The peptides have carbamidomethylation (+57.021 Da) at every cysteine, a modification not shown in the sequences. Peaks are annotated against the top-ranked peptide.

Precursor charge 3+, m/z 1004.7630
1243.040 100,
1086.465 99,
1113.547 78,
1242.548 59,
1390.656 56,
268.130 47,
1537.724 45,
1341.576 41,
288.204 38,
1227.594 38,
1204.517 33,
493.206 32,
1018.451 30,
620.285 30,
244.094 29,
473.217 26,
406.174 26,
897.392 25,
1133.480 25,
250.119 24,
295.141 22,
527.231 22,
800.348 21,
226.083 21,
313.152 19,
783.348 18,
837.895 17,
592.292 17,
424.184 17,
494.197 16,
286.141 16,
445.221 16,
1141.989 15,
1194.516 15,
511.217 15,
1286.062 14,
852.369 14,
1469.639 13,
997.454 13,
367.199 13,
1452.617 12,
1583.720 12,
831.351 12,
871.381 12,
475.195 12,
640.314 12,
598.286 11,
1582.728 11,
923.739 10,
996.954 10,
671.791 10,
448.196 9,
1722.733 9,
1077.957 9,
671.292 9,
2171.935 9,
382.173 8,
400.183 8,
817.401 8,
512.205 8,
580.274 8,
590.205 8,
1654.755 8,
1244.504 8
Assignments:
ion	m/z
y21 2+ iso1	1243.04
y18 2+	1086.47
y21 2+	1242.55
internal-PTS-H2O	268.13
y11	1341.58
y10	1204.52
y8	1018.45
b2	244.09
y9	1133.48
y4	527.23
y6	800.35
b2-H2O	226.08
a3	313.15
y13-NH3 2+	783.35
b4-H2O	424.18
internal-PTS	286.14
y19-NH3 2+	1141.99
b5-H2O	511.22
y22 2+	1286.06
y12	1469.64
y3	367.20
y12-NH3	1452.62
y13 iso1	1583.72
y7	871.38
y5	640.31
internal-PTSPSQ	598.29
y13	1582.73
y24 3+	923.74
y11 2+ iso1	671.79
y18-NH3 2+	1077.96
y11 2+	671.29
y18	2171.94
internal-NPTS	400.18
b5-NH3	512.21
internal-PCCTA	590.21
Matches:
1. ENPTSPSQPCCTALQHADFACLCGYK (very strong)
Modifications: only the fixed ones
Elemental formula: C125H190N36O43S4
Precursor mass error: +0.0 ppm
Intensity explained: 56%
Bond coverage: 15 of 25
Measured neutral mass: 3011.267 Da
Probably co-isolated: ATYHFYNPAQNNWDLR (2+, m/z 1005.47): y2 288.20, b4 473.22, b5 620.29, y6 817.40, b7 897.39, y9 1113.55, y10 1227.59, y11 1390.66, y12 1537.72, b14 1722.73

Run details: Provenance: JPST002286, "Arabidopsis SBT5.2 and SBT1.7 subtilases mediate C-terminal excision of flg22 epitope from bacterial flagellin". Conditions of this sample: organism: Arabidopsis thaliana; strain: Columbia; material: submerged culture medium; genotype: wild type; medium: B5 liquid medium with 1% sucrose; extract: Lys-C/trypsin digest. The digestion used trypsin. The fragmentation method was HCD, and the measurements were made on Q Exactive.